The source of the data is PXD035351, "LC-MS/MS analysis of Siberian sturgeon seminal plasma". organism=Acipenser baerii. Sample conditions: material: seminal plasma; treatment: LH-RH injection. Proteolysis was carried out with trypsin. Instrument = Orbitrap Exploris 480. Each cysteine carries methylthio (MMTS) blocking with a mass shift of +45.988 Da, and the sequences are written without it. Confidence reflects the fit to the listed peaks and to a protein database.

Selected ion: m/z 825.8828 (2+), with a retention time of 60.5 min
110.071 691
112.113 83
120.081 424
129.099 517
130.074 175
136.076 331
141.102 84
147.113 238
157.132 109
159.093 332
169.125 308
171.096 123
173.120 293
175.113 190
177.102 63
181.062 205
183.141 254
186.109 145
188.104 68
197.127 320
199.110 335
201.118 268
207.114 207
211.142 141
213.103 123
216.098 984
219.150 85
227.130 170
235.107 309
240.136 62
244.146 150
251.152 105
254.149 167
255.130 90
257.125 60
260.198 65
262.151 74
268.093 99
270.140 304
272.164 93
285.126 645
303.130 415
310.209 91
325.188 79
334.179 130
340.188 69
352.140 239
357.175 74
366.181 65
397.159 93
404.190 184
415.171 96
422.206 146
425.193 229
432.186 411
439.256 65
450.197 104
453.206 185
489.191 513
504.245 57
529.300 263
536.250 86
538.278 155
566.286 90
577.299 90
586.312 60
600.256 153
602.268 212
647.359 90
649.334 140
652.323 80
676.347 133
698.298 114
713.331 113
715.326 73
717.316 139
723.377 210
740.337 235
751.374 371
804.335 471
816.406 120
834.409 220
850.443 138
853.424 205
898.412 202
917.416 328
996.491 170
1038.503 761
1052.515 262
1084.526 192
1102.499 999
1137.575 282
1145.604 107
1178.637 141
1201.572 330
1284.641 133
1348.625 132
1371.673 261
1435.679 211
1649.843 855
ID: SQSFVGQISDLHM[Oxidation]W
ID confidence: favoured
Could also be: SQSFVGQISDLHMW[Oxidation] (outside chance)
Same sequence; the site is what is uncertain.
Peak assignments for the leading candidate: immonium H 110.07 | immonium F 120.08 | immonium W 159.09 | a2 188.10 | b2 216.10 | b3 303.13 | internal-SFV 334.18 | a4 422.21 | y3-CH4SO 425.19 | b4-H2O 432.19 | b4 450.20 | internal-SDLH 453.21 | y3 489.19 | y4-CH4SO 538.28 | y4 602.27 | b13-NH3²⁺ 715.33 | y6-CH4SO 740.34 | y6 804.34 | y7-CH4SO 853.42 | y7 917.42 | y9-CH4SO 1038.50 | y9 1102.50 | y10-CH4SO 1137.58 | y10 1201.57 | y11-CH4SO 1284.64 | y11 1348.63 | y12-CH4SO 1371.67 | y12 1435.68